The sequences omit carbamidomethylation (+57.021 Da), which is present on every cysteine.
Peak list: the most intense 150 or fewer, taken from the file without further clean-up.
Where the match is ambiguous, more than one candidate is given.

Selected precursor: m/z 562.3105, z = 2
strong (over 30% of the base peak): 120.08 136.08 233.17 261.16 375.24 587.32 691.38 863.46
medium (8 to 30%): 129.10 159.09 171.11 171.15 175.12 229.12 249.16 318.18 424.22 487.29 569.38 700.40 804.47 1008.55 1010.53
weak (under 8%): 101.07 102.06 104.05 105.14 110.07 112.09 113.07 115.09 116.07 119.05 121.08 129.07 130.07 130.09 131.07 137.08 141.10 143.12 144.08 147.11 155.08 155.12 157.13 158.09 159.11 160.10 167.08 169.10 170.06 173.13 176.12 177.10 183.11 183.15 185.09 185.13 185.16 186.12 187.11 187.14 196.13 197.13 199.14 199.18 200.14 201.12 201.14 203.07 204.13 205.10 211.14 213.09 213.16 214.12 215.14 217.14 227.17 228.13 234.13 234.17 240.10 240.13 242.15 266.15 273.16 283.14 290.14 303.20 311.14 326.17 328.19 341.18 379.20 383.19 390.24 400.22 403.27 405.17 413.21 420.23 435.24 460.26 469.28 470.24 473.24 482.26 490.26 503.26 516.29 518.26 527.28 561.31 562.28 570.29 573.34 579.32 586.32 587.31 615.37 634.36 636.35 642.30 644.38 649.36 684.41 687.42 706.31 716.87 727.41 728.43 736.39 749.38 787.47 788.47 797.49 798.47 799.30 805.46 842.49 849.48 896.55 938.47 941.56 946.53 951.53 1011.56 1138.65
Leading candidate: IFYIPDLSR
Confidence: 99%
Modified residues: none | Matched intensity: 60% | Bond coverage: 7 of 8 | Order taken from the database: L7-S8
Matched peaks: 112.09: Imm-R-NH3, 120.08: Imm-F, 121.08: Imm-F iso1, 136.08: Imm-Y, 137.08: Imm-Y iso1, 158.09: y1-NH3, 173.13: int. LS-CO, 175.12: y1, 176.12: y1 iso1, 183.11: int. LS-H2O, 183.15: int. IP-CO, 185.09: int. PD-CO, 201.12: int. LS, 211.14: int. IP, 213.09: int. PD, 229.12: int. DL, 233.17: a2, 234.17: a2 iso1, 261.16: b2, 283.14: int. FY-CO, 311.14: int. FY, 326.17: int. IPD, 375.24: y3, 413.21: int. PDLS, 424.22: b3, 473.24: y4-NH3, 490.26: y4, 570.29: y5-NH3, 587.32: y5, 634.36: b5, 700.40: y6, 749.38: b6, 863.46: y7, 1010.53: y8

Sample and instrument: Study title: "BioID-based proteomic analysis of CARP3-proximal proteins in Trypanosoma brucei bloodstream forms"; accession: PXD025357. Sampled organism(s): Trypanosoma brucei. The protease used was trypsin. Acquired on Q Exactive. Processing: isotope clusters collapsed and converted to charge 1; other peaks left as measured.